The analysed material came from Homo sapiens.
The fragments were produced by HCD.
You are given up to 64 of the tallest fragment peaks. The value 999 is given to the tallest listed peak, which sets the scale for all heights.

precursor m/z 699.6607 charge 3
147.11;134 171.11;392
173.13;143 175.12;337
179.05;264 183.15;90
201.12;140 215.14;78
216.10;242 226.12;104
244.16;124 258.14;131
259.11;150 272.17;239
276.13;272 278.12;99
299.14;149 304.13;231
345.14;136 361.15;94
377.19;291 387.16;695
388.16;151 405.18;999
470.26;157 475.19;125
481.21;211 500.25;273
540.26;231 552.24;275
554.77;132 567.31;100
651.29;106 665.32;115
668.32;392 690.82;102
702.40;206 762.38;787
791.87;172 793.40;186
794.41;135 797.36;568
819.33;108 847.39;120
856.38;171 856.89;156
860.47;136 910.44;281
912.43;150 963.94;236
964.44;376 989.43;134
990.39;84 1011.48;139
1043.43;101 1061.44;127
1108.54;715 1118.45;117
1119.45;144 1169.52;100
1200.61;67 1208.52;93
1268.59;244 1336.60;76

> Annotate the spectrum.
175.12,y1 +R
540.26,y4 +YAM
668.32,y5 +Q
797.36,y6 +E
910.44,y7 +L
1011.48,y8 +T
1108.54,y9 +P
554.77,y9++
1268.59,y10 +C(cam)
791.87,y13++ +ADK
856.38,y14++ +E
963.94,y16++ +SQ
171.11,b2 +AV
258.14,b3 +S
989.43,b9
651.29,y5-NH3
847.39,y14-H2O++
1169.52,b11-H2O
345.14,int(SQE)
475.19,int(ADKC(cam))
964.44,y16++ M+1

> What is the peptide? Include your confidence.
1. AVSQEADKC(cam)PTLEQYAMR: 99%

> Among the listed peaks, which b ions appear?
b2, b3 and b9.

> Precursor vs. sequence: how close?
We calculate m/z 699.6628, so the error is -3.1 ppm.

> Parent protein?
T-complex protein 1 subunit epsilon (CCT5, P48643), residues 432 to 449.